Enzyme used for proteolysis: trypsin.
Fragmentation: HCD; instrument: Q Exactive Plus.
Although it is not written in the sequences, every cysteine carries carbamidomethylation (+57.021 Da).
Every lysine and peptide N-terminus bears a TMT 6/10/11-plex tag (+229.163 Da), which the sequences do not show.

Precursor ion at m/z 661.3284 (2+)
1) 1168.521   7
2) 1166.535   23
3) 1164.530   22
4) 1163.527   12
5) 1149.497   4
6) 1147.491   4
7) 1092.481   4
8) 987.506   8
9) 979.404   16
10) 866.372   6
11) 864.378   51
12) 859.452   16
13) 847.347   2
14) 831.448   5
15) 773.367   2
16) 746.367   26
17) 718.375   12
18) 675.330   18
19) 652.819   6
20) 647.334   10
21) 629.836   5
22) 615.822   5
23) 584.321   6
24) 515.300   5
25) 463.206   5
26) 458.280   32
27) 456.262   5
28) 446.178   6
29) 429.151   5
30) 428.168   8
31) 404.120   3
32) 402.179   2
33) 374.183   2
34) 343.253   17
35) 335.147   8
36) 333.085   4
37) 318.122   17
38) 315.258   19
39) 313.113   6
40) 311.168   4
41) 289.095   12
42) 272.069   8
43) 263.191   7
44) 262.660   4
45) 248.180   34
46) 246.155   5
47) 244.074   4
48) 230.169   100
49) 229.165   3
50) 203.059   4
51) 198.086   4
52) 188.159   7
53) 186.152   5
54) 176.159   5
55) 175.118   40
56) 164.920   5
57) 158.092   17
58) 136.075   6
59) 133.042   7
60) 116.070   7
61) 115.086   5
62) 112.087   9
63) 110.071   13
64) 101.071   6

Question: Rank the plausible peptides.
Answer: IN[+0.9840]GCAIQCR
Assignment confidence: high

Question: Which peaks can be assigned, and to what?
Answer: 175.118 -> y1+, 335.147 -> y2+, 463.206 -> y3+, 864.378 -> y7+, 979.404 -> y8+, 343.253 -> b1+, 458.280 -> b2+, 515.300 -> b3+, 675.330 -> b4+, 746.367 -> b5+, 859.452 -> b6+, 987.506 -> b7+, 158.092 -> y1-NH3+, 318.122 -> y2-NH3+, 446.178 -> y3-NH3+, 847.347 -> y7-NH3+, 315.258 -> a1+, 647.334 -> a4+, 718.375 -> a5+, 652.819 -> p-NH3++, 289.095 -> int QC, 333.085 -> int N[+0.9840]GC, 402.179 -> int IQC, 404.120 -> int N[+0.9840]GCA, 101.071 -> Q immonium, 112.087 -> R-NH3 immonium, 133.042 -> C(cam) immonium, 230.169 -> cleaved tag

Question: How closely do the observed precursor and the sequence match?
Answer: The error is -4.4 ppm, given a calculated m/z of 661.3313.